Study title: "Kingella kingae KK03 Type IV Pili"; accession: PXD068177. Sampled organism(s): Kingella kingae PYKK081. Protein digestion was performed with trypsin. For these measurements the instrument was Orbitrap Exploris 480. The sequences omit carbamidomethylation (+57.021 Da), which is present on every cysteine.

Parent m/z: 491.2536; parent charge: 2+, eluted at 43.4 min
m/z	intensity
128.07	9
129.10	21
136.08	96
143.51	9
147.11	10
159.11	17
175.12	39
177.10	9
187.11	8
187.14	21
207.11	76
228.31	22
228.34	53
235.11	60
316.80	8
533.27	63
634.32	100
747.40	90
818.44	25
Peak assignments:
m/z 175.12: y1 +R
m/z 533.27: y5
m/z 634.32: y6 +T
m/z 747.40: y7 +L
m/z 818.44: y8 +A
m/z 235.11: b2 +YA
m/z 207.11: a2
m/z 159.11: internal SV-CO
m/z 187.11: internal SV
m/z 136.08: Imm-Y
Assignment: YALTGSVDR [0.99]
Modifications: none | Calculated mass: 980.4927 Da | Error: -0.1 ppm | Backbone bonds with an ion: 5 of 8 | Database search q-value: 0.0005 | Source protein: Autotransporter domain-containing protein (NCTC10529_00800, A0AAX2J2R6) | Location: 276-284